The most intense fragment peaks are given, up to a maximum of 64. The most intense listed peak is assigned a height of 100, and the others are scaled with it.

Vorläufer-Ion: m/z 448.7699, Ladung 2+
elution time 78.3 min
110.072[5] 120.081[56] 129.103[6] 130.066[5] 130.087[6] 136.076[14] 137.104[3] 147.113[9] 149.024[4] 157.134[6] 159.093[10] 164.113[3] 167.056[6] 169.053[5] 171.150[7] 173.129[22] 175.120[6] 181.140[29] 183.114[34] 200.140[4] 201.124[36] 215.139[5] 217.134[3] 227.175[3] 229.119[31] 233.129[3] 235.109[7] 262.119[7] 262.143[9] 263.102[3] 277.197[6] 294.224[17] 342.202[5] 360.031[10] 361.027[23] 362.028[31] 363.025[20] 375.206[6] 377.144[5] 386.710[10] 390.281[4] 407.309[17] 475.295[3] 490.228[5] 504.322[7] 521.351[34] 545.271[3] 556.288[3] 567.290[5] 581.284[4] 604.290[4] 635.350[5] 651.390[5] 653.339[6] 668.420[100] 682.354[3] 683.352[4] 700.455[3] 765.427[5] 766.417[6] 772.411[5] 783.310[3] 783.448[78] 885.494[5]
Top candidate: LDFNLIR[Label:13C(6)]
Confidence in the match: 0.99
Formula: C35[13C]6H67N11O11
Backbone bonds with an ion: 6 of 6
Organism: Homo sapiens
Measured neutral mass: 895.525 Da
Residues whose order the peaks leave open: none
Annotation: 181.140 is y1; 294.224 is y2; 407.309 is y3; 521.351 is y4; 668.420 is y5; 783.448 is y6; 229.119 is b2; 490.228 is b4; 164.113 is y1-NH3; 277.197 is y2-NH3; 390.281 is y3-NH3; 504.322 is y4-NH3; 651.390 is y5-NH3; 766.417 is y6-NH3; 201.124 is a2; 227.175 is internal LI; 235.109 is internal DF-CO; 262.119 is internal FN; 263.102 is internal DF; 375.206 is internal FNL; 377.144 is internal DFN; 120.081 is immonium F

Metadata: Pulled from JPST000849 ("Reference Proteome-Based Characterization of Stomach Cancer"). Derived from Homo sapiens. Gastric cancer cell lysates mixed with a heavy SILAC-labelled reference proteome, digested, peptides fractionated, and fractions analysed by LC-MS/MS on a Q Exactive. Sample details: strain: SNU-16; material: cells; health: stomach cancer; fraction: fraction 6. Digestion: trypsin. The instrument in this experiment was Q Exactive; ions were fragmented by HCD.